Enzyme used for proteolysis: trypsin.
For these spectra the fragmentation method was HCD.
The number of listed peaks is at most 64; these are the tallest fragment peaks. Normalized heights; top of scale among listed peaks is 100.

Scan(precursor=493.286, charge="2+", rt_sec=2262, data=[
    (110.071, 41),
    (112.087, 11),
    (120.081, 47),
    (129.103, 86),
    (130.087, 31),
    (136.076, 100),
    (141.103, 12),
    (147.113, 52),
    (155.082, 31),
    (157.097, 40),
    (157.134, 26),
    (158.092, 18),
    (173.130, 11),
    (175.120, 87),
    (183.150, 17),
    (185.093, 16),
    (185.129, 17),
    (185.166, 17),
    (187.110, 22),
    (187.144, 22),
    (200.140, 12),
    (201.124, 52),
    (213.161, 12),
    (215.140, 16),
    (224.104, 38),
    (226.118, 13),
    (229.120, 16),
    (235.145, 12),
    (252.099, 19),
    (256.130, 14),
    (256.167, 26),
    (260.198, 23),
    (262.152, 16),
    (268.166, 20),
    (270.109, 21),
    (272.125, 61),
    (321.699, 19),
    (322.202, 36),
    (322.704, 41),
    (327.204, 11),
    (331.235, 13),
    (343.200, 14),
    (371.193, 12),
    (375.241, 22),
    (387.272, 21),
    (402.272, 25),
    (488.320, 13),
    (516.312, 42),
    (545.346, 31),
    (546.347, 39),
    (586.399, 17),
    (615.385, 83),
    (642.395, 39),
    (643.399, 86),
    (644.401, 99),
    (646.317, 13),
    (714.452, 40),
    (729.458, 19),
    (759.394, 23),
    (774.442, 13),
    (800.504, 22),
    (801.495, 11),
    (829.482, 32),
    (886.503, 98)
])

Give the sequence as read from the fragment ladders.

The 2+ precursor at m/z 493.286 corresponds to a neutral mass of 984.557 Da.

y series, reading in from the C-terminus, initial value water plus a proton (19.018):
y1 175.120: +156.102 = R
y3 387.272: +212.152 = a gap that may be L/I + V (this step gives no order)
y4 516.312: +129.040 = E
y5 615.385: +99.073 = V
y6 714.452: +99.067 = V
y7 829.482: +115.030 = D
y8 886.503: +57.021 = G
How far from the last y ion to MH+? 99.06 = V

The b ions, taken from the N-terminus, build up from a proton (1.007):
b 157.097: +156.090 = a gap that may be R, or G + V (this step gives no order)
b 272.125: +115.028 = D
b 371.193: +99.068 = V

From these steps alone: VGDVVE[gap 212.152]R.

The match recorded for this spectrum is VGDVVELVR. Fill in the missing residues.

LV accounts for the 212.152 gap (calc. 212.152).
Total: 984.560 Da calculated, 984.557 Da from the precursor.

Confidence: 0.99
Labelled peaks: 175.12 [y(1)+]; 387.27 [y(3)+]; 516.31 [y(4)+]; 615.39 [y(5)+]; 714.45 [y(6)+]; 829.48 [y(7)+]; 886.50 [y(8)+]; 157.10 [b(2)+]; 272.13 [b(3)+]; 371.19 [b(4)+]; 158.09 [y(1)-NH3+]; 129.10 [a(2)+]; 343.20 [a(4)+]; 112.09 [immonium R-NH3]